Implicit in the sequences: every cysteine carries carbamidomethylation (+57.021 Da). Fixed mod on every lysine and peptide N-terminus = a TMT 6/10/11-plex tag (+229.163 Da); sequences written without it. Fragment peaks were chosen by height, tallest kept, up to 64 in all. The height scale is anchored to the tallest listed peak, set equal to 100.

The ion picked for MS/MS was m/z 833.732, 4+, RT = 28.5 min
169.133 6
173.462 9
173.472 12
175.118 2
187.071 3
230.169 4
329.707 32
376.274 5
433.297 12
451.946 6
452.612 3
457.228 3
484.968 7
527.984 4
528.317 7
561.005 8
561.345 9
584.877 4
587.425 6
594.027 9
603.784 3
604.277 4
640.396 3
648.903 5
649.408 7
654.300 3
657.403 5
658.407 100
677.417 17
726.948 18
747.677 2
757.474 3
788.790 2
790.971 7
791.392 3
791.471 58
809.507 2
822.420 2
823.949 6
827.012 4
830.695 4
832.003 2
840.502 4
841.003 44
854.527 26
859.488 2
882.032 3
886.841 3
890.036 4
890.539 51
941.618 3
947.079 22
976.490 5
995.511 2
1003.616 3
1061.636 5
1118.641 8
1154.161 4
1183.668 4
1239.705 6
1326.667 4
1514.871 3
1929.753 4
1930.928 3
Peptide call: KPGTVGLGQGVEVVILDDAGNPVPQGK [99%]
PTMs: only the fixed ones
Chemical formula: C140[13C]12H254N35[15N]3O44
Matched intensity: 73%
Cleavages seen: 18 of 26
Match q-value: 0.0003
Measured neutral mass: 3330.899 Da
Order not fixed by the main ion series: P2-V5, G6-G8, G20-N21, P24-Q25
Assigned peaks:
internal DA: 187.071
tag ion: 230.169
y4^2+: 329.707
y1: 376.274
y2: 433.297
internal ILDD: 457.228
b8^2+: 584.877
b1: 587.425
b9-17^2+: 640.396
b9^2+: 648.903
b9^2+ isotope: 649.408
y4: 658.407
b10^2+: 677.417
b11^2+: 726.948
y5: 757.474
b12^2+: 791.471
b13-18^2+: 832.003
b13^2+: 841.003
y6: 854.527
b14-17^2+: 882.032
b14^2+: 890.539
b5: 941.618
b15^2+: 947.079
b16^2+: 1003.616
b18^2+: 1118.641
b19^2+: 1154.161
b21^2+: 1239.705
y11: 1326.667

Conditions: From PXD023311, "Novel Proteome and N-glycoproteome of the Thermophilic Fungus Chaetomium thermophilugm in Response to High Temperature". Species sampled: Thermochaetoides thermophila. Experimental condition: strain: CGMCC 3.17990; material: mycelium; medium: CCM medium; time: 3 days growth; temperature: 30, 50 and 55 °C mixed in one TMT set; fraction: 6. Enzyme used for proteolysis: trypsin. Recorded with HCD fragmentation (instrument: Q Exactive Plus).